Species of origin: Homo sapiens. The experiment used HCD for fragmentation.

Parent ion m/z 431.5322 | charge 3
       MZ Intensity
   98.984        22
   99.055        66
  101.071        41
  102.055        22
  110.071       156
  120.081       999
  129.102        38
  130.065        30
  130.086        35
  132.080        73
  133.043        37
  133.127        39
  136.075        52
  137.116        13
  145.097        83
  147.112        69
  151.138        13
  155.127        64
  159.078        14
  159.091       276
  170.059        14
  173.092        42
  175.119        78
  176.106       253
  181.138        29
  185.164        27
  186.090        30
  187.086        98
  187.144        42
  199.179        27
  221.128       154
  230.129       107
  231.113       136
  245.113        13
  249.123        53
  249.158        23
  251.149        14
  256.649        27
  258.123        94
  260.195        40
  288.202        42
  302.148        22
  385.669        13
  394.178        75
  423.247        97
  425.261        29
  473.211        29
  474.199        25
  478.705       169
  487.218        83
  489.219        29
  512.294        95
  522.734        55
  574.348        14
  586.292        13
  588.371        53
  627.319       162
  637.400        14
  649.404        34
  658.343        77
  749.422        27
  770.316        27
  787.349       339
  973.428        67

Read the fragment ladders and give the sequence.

Since the precursor at m/z 431.5322 has charge 3+, its neutral mass is 1291.575 Da.

y-ion ladder, read starting at the C-terminus, from H2O plus a proton (19.018):
y1 175.119: +156.101 = R
y2 288.202: +113.083 = L/I
y3 425.261: +137.059 = H
y4 512.294: +87.033 = S
y5 627.319: +115.025 = a gap consistent with D
y6 787.349: +160.030 = C(+57.02)
y7 973.428: +186.079 = W
From the final y ion to the full peptide (MH+): 319.15 = a gap (could be R + Y, in either order)

Putting the steps together: {319.15}WC[+57.0215]{115.025}SHLR. This is not a full sequence. L is written for L/I.

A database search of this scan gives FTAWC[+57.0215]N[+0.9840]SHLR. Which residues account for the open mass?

319.15: FTA, 319.153 by calculation
115.025: N[+0.9840], 115.027 by calculation
Calculated mass 1291.577 Da; observed 1291.575 Da.

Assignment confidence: 99%
Interpreted peaks: y1 175.119, y2 288.202, y3 425.261, y4 512.294, y4^2+ 256.649, y5 627.319, y6 787.349, y6^2+ 394.178, y7 973.428, y7^2+ 487.218, y8^2+ 522.734, b2 249.123, y6-NH3 770.316, y6-NH3^2+ 385.669, y7-NH3^2+ 478.705, b2-H2O 231.113, b3-H2O 302.148, a2 221.128, internal TA-CO 145.097, internal TA 173.092, internal AW-CO 230.129, internal HL 251.149, internal AW 258.123, imm(H) 110.071, imm(F) 120.081, imm(C(cam)) 133.043, imm(W) 159.091